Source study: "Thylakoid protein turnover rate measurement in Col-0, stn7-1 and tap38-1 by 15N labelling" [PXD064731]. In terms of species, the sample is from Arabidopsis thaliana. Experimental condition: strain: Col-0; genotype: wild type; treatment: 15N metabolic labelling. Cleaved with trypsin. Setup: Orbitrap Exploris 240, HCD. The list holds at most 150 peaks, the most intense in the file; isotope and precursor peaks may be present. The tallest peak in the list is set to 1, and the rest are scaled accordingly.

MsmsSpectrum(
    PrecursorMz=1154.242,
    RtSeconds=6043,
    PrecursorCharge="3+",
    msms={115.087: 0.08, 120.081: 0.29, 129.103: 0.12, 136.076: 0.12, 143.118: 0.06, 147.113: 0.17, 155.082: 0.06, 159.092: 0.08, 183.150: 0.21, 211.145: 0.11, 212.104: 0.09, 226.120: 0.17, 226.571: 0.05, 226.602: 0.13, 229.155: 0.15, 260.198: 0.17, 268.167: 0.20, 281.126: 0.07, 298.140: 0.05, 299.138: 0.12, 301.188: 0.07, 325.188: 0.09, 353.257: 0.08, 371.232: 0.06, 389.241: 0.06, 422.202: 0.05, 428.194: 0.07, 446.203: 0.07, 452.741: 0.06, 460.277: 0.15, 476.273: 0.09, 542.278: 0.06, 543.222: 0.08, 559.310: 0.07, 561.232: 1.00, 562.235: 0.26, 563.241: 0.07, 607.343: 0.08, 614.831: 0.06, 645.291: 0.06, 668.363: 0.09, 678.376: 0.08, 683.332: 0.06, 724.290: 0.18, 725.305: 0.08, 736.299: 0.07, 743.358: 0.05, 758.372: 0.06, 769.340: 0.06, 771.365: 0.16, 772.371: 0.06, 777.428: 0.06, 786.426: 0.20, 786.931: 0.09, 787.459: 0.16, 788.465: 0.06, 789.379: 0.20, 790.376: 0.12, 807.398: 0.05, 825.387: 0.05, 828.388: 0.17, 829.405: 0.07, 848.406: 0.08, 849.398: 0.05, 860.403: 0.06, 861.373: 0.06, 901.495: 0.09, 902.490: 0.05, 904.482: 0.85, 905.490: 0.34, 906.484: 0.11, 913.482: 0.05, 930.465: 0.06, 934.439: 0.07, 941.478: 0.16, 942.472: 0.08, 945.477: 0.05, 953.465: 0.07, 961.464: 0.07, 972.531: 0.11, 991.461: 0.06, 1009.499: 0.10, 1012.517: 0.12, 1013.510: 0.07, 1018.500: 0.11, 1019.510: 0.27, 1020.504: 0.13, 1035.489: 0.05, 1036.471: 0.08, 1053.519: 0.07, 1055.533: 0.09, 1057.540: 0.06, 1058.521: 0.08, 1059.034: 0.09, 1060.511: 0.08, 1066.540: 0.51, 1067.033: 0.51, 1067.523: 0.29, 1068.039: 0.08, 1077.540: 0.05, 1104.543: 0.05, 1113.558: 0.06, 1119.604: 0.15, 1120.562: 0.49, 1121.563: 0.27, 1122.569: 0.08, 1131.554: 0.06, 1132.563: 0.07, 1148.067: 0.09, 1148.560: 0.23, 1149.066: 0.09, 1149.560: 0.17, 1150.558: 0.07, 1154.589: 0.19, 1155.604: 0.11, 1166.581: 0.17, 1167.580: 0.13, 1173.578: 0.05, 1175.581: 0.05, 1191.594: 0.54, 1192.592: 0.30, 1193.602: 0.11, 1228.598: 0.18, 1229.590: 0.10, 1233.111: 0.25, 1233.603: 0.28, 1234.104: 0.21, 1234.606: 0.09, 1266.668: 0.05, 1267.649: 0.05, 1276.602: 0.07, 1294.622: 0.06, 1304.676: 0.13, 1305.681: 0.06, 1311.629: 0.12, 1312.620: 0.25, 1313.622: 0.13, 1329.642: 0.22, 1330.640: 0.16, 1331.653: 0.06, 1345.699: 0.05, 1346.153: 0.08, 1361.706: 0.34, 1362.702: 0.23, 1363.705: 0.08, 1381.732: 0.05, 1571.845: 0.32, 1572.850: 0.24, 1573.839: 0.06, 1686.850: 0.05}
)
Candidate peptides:
#1 GNGPLGEAEDLLYPGGSFDPLGLATDPEAFAELK: 90%
Calculated monoisotopic mass: 3459.6722 Da | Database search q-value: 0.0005 | Neutral mass: 3459.704 Da | Order not shown by the fragments: G1-E9, D10-L12, P14-F18, P20-L21, P27-E28
Peak assignments:
120.081 immonium F
129.103 y1-H2O
136.076 immonium Y
147.113 y1
155.082 internal GP
183.150 internal PL-CO
211.145 internal PL
212.104 internal PGG
260.198 y2
268.167 internal GPL
298.140 internal PEA
299.138 internal PGGS
325.188 internal GPLG
371.232 y3-H2O
389.241 y3
422.202 b5-NH3
446.203 internal PGGSF
452.741 y8++
460.277 y4
561.232 internal PGGSFD
562.235 internal PGGSFD isotope
563.241 internal PGGSFD 2nd isotope
607.343 y5
645.291 internal PEAFAE
678.376 y6
777.428 y15-H2O++
786.426 y15++
786.931 y15++ isotope
825.387 b9
904.482 y8
905.490 y8 isotope
1009.499 y20-NH3++
1019.510 y9
1020.504 y9 isotope
1035.489 b11-H2O
1036.471 b11-NH3
1057.540 y21-H2O++
1066.540 y21++
1067.033 y21++ isotope
1120.562 y10
1121.563 y10 isotope
1122.569 y10 2nd isotope
1148.067 y22++
1148.560 precursor-NH3+++
1166.581 b12
1167.580 b12 isotope
1173.578 y11-H2O
1191.594 y11
1192.592 y11 isotope
1193.602 y11 2nd isotope
1304.676 y12
1305.681 y12 isotope
1311.629 b13-H2O
1312.620 b13-NH3
1313.622 b13-NH3 isotope
1329.642 b13
1330.640 b13 isotope
1331.653 b13 2nd isotope
1361.706 y13
1362.702 y13 isotope
1363.705 y13 2nd isotope
1571.845 y15
1572.850 y15 isotope
1686.850 y16